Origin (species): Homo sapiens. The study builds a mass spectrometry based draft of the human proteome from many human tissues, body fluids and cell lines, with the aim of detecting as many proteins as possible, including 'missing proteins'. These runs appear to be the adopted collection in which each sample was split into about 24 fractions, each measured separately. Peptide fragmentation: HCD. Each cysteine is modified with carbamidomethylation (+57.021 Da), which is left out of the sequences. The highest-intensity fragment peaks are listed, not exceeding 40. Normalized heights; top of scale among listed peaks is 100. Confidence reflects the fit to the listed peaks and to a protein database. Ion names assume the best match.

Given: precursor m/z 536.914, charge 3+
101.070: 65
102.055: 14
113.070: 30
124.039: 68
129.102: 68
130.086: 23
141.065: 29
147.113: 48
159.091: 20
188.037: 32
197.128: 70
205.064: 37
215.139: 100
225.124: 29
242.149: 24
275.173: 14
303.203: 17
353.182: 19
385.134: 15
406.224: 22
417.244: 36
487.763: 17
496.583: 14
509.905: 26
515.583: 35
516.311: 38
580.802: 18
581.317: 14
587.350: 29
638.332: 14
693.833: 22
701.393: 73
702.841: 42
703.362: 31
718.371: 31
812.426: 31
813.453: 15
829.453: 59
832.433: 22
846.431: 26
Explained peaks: 147.113: y1 +K, 275.173: y2 +Q, 516.311: y4 +QL, 718.371: y6 +DS, 846.431: y7 +Q, 487.763: y8²⁺ +K, 580.802: y9²⁺ +W, 702.841: y11²⁺ +ED, 205.064: b2 +GM(ox), 129.102: y1-H2O, 130.086: y1-NH3, 693.833: y11-H2O²⁺, 141.065: b2-CH4SO, 385.134: b4-CH4SO, 515.583: precursor-CH4SO³⁺, 101.070: imm. Q, 102.055: imm. E, 159.091: imm. W
Ranked matches:
1. GM(ox)EDWKQDSQLQK 99%
Mods: oxidation on M2
Chemical formula: C67H105N19O25S
From protein: Zinc-alpha-2-glycoprotein (AZGP1, P25311)
Organism: Homo sapiens
Precursor neutral mass: 1607.720 Da